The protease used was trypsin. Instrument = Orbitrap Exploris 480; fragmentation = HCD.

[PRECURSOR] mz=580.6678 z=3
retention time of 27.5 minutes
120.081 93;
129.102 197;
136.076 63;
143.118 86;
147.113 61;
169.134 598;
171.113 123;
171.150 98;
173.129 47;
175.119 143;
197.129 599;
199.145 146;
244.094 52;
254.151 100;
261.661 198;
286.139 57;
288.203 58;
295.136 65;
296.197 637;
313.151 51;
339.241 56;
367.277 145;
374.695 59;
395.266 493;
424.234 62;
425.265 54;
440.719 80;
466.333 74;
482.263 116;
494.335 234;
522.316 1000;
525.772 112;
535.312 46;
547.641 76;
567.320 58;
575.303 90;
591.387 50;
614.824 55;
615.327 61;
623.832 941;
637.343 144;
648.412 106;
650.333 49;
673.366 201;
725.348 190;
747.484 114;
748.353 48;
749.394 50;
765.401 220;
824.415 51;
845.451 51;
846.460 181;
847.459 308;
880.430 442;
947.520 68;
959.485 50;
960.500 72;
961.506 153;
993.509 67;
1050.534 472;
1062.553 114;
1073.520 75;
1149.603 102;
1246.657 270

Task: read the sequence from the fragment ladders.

A precursor at m/z 580.6678 with charge 3+ means a neutral mass of 1738.982 Da.

y series, read from the C-terminus, beginning at water plus a proton (19.018):
y1 175.119: +156.101 = R
y2 288.203: +113.084 = L/I
y3 425.265: +137.062 = H
y4 522.316: +97.051 = P
y5 637.343: +115.027 = D
y6 765.401: +128.058 = Q
y7 880.430: +115.029 = D
y8 993.509: +113.079 = L/I
y9 1050.534: +57.025 = G
y10 1149.603: +99.069 = V
y11 1246.657: +97.054 = P
From: last y ion; to: whole peptide (MH+); difference: 493.33 = an open gap

The b ions, taken from the N-terminus, build up from a proton (1.007):
b2 197.129: +196.122 = perhaps P + V (order unknown)
b3 296.197: +99.068 = V
b4 395.266: +99.069 = V
b5 494.335: +99.069 = V
b6 591.387: +97.052 = P
b 747.484: +156.097 = perhaps R, or G + V (order unknown)

So far the sequence reads [196.122 Da]VVVPVGLDQDPHLR, with masses in place of the unread parts. Each L may be isoleucine.

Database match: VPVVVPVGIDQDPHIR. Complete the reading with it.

VP accounts for the 196.122 gap (calc. 196.121).
Its calculated mass is 1738.973 Da, and the precursor gives 1738.982.

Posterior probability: 98%
Ion assignments:
  522.316 y4
  623.832 y11++
  296.197 b3
  197.129 b2
  169.134 a2
  395.266 b4
  1050.534 y9
  880.430 y7
  1246.657 y11
  494.335 b5
  765.401 y6
  673.366 y12++
  261.661 y4++
  199.145 internal VV
  637.343 y5
  175.119 y1
  171.113 internal GI
  482.263 internal PVGID
  747.484 b8
  525.772 y9++
  1149.603 y10
  254.151 internal PVG
  171.150 internal VV-CO
  575.303 y10++
  143.118 internal GI-CO
  440.719 y7++
  547.641 y15+++
  993.509 y8
  615.327 y11-H2O++ isotope
  374.695 y6-NH3++
  288.203 y2
  286.139 internal GID
  614.824 y11-H2O++
  425.265 y3
  244.094 internal DQ
  591.387 b6